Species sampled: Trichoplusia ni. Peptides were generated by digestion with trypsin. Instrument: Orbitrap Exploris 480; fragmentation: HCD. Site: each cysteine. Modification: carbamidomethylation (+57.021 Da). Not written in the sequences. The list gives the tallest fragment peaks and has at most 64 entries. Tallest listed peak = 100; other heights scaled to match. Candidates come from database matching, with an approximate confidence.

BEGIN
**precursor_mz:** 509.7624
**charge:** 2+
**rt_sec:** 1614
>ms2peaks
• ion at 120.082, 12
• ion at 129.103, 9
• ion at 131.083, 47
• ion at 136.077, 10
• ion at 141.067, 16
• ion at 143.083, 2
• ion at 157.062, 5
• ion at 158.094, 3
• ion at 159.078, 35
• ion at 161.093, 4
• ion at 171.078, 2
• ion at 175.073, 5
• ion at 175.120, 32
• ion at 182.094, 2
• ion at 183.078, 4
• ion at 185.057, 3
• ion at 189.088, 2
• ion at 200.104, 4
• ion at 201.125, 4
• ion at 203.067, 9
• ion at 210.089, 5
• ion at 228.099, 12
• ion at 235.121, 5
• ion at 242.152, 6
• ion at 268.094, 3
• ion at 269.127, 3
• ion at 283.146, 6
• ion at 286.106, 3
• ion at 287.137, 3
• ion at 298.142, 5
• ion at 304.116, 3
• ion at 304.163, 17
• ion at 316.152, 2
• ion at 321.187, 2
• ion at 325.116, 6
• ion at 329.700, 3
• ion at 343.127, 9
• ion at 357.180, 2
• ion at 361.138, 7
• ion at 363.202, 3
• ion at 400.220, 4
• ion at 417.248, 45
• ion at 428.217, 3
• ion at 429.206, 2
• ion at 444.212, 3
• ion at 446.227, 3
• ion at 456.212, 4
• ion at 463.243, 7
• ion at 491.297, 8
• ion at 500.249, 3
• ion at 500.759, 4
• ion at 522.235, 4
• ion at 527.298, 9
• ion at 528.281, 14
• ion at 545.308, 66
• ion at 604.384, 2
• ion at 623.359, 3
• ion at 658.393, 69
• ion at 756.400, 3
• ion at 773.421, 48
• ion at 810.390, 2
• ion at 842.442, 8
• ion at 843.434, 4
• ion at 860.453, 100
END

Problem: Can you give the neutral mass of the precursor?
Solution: Subtract 1.00728 from the m/z and multiply the result by 2: 1017.510 Da.

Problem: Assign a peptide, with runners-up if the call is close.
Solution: GTSDLQLER
Reliability: 99%
Also possible: none close

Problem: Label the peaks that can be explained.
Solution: a2 (131.08) | b2-H2O (141.07) | y1-NH3 (158.09) | b2 (159.08) | int(TS-CO) (161.09) | int(TS-H2O) (171.08) | int(SD-CO) (175.07) | y1 (175.12) | int(SD-H2O) (185.06) | int(TS) (189.09) | int(SD) (203.07) | b3-H2O (228.10) | int(LQ) (242.15) | int(TSD-H2O) (286.11) | y2-NH3 (287.14) | int(SDL-H2O) (298.14) | int(TSD) (304.12) | y2 (304.16) | int(SDL) (316.15) | y5-NH3++ (321.19) | y5++ (329.70) | b4-H2O (343.13) | int(DLQ) (357.18) | b4 (361.14) | y3-NH3 (400.22) | y3 (417.25) | int(SDLQ) (444.21) | b5-H2O (456.21) | parent-H2O++ (500.76) | y4-H2O (527.30) | y4-NH3 (528.28) | y4 (545.31) | y5 (658.39) | y6-NH3 (756.40) | y6 (773.42) | y7-H2O (842.44) | y7-NH3 (843.43) | y7 (860.45)

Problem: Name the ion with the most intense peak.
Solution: m/z 860.453 is labelled y7, which refers to the last 7 residues (SDLQLER), charge 1+.

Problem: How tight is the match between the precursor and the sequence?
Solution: The m/z calculates to 509.7618, so the error is +1.1 ppm.